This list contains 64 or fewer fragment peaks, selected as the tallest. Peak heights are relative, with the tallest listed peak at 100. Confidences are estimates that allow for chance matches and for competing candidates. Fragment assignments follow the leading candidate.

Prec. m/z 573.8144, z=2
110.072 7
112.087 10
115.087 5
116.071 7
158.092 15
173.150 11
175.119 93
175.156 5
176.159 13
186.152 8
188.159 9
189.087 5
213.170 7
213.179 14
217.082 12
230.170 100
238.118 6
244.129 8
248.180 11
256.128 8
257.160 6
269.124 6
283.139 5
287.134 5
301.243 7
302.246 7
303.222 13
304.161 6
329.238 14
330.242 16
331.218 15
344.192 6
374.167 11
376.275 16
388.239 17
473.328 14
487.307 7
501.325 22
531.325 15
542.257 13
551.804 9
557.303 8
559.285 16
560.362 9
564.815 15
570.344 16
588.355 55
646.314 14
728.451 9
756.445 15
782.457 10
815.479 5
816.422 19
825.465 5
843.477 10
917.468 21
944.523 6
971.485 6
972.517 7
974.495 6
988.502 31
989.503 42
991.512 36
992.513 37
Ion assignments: 112.087 is imm. R-NH3; 158.092 is y1-NH3; 175.119 is y1; 189.087 is int. SE-CO; 217.082 is int. SE; 230.170 is tag ion; 238.118 is int. SPA-H2O; 256.128 is int. SPA; 287.134 is y2-NH3; 303.222 is a1; 304.161 is y2; 331.218 is b1; 374.167 is y3-NH3; 388.239 is b2; 473.328 is a3; 501.325 is b3; 542.257 is y5-NH3; 559.285 is y5; 560.362 is a4; 564.815 is precursor-H2O 2+; 570.344 is b4-H2O; 588.355 is b4; 646.314 is y6; 728.451 is a6; 756.445 is b6; 815.479 is a7; 816.422 is y8; 825.465 is b7-H2O; 843.477 is b7; 944.523 is a8; 972.517 is b8
Rank 1: [+229.1629]-TGLSPASER
Estimated confidence: 0.99
PTMs: a TMT 6/10/11-plex tag on the N-terminus
Calculated mass: 1145.6243 Da
Precursor error: -8.8 ppm
Matched intensity: 58%
Bond coverage: 7 of 8
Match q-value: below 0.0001
Protein's organism: Equus caballus
Observed mass: 1145.614 Da
Order taken from the database: P5-A6

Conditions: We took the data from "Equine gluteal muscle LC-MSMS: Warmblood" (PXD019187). Derived from Equus caballus. Sample conditions: strain: Warmblood; material: gluteus medius muscle; mixed groups: myofibrillar myopathy and control horses in one TMT10 set; extract: RIPA buffer protein extract, tryptic peptides. Enzyme: trypsin. MS/MS acquired on Q Exactive HF.